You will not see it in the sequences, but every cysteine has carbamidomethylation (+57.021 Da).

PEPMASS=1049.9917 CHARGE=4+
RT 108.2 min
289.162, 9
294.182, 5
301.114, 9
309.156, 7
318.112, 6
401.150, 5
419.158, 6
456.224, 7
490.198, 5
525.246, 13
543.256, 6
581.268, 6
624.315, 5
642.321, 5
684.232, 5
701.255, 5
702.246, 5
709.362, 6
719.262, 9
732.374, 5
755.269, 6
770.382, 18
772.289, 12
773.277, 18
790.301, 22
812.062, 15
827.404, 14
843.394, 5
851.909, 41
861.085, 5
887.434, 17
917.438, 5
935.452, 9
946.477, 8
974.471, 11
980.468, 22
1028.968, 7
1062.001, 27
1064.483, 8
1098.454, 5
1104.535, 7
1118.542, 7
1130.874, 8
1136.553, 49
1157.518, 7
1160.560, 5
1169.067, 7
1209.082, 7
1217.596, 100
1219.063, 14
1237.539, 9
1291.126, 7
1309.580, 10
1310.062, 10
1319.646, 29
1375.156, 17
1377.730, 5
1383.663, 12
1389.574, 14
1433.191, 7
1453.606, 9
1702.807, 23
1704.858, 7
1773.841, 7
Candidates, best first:
#1 MDATANDAPPNFSVQGFPTIYWAPANNKENPEKYEGGR: 0.99
Theoretical neutral mass: 4195.9334 Da | Precursor error: +1.0 ppm | Explained intensity: 74% | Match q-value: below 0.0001 | From protein: Protein disulfide-isomerase (NEMVEDRAFT_v1g218982, A7SXD7) | Organism: Nematostella vectensis | Observed mass: 4195.938 Da | Order not shown by the fragments: M1-A3, N6-D7, P9-N11, F12-S13, P24-N30, P31-E32, Y34-E35, G36-R38
Fragment matches: 289.16 -> y3, 581.27 -> y5, 709.36 -> y6, 935.45 -> y8, 1702.81 -> y15, 851.91 -> y15^2, 1773.84 -> y16, 887.43 -> y16^2, 980.47 -> y17^2, 1062.00 -> y18^2, 1118.54 -> y19^2, 1169.07 -> y20^2, 1217.60 -> y21^2, 812.06 -> y21^3, 1291.13 -> y22^2, 861.09 -> y22^3, 1319.65 -> y23^2, 1383.66 -> y24^2, 1433.19 -> y25^2, 1136.55 -> y30^3, 318.11 -> b3, 419.16 -> b4, 490.20 -> b5, 719.26 -> b7, 790.30 -> b8, 1098.45 -> b11, 917.44 -> y8-H2O, 843.39 -> y15-NH3^2, 1160.56 -> y20-NH3^2, 1209.08 -> y21-NH3^2, 1375.16 -> y24-NH3^2, 401.15 -> b4-H2O, 701.26 -> b7-H2O, 702.25 -> b7-NH3, 772.29 -> b8-H2O, 773.28 -> b8-NH3, 301.11 -> internal-AND, 309.16 -> internal-PPN, 456.22 -> internal-PPNF, 543.26 -> internal-PPNFS, 642.32 -> internal-PPNFSV, 732.37 -> internal-PTIYWA

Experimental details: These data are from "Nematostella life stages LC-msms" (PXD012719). The analysed material came from Nematostella vectensis. The proteins were cleaved with trypsin. Tandem mass spectra were obtained on Q Exactive by means of HCD fragmentation.